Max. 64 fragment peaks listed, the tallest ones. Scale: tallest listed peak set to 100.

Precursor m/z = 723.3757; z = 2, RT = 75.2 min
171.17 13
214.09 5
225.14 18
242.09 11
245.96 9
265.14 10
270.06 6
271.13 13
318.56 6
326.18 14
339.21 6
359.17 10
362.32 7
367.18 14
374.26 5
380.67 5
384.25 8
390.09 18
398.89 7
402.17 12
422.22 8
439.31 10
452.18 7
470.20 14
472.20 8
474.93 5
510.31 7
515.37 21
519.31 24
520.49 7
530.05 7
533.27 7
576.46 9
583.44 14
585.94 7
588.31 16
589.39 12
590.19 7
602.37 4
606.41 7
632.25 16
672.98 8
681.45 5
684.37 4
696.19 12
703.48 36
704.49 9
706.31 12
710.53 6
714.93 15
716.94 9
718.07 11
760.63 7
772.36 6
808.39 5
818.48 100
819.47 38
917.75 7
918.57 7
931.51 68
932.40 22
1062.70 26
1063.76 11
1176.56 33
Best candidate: IGVNMIDALEASGR (high, 99%)
Modified residues: none
Chemical formula: C60H104N18O21S
Theoretical neutral mass: 1444.7344 Da
Share of listed intensity explained: 56%
Measured neutral mass: 1444.737 Da
Order not shown by the fragments: I1-G2, A11-R14
Peak annotations:
171.17,b2
214.09,y2-H2O
242.09,a3
270.06,b3
367.18,b4-NH3
384.25,b4
390.09,y4
515.37,b5
519.31,y5
520.49,y5 M+1
632.25,y6
703.48,y7
704.49,y7 M+1
818.48,y8
819.47,y8 M+1
931.51,y9
932.40,y9 M+1
1062.70,y10
1063.76,y10 M+1
1176.56,y11

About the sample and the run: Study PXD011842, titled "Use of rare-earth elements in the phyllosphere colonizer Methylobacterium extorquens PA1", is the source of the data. The sample comes from Methylorubrum extorquens PA1. The study examines how rare-earth elements such as La3+ regulate methanol dehydrogenases and other proteins in the phyllosphere bacterium Methylobacterium extorquens PA1. Proteomes of bacteria recovered from Arabidopsis thaliana leaves (in planta) were compared with those of bacteria grown on plates, and La3+-regulated proteins were identified in defined media. Experimental condition: strain: PA1; material: bacterial cells; setting: in planta (Arabidopsis thaliana phyllosphere). Proteolysis: trypsin. Data were collected with HCD fragmentation on Orbitrap Fusion. Fragment m/z values are accurate only to about 0.5.